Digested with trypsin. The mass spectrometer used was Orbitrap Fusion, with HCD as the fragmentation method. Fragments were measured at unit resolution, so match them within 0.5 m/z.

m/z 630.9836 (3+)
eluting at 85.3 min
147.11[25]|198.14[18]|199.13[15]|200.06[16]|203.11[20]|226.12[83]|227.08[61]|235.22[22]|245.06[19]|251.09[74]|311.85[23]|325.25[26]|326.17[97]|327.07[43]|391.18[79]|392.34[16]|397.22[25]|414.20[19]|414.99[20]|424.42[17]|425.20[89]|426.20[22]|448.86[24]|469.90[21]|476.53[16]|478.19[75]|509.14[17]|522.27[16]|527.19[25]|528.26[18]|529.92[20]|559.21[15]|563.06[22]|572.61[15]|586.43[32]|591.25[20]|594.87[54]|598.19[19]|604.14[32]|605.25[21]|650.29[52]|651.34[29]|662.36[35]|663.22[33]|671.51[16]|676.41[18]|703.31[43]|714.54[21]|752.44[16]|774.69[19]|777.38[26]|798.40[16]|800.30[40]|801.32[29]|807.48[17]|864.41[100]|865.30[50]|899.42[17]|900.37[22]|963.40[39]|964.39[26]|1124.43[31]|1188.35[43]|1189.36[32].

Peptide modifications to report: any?
Yes. Modification list: oxidation on M16.

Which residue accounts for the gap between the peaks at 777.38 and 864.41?
gap=87.03; residue=serine (S); residue mass=87.03

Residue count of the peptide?
Peptide length = 17 residues.

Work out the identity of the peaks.
147.11 → y1+
251.09 → a2+
391.18 → y3+
392.34 → y3+ isotope
478.19 → y4+
591.25 → y5+
594.87 → y11++
604.14 → b5+
662.36 → y6+
703.31 → b6+
777.38 → y7+
800.30 → b7+
864.41 → y8+
865.30 → y8+ isotope
963.40 → y9+
964.39 → y9+ isotope

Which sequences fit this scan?
MFPEVVPQVSDALSPM(+15.99)K, 99%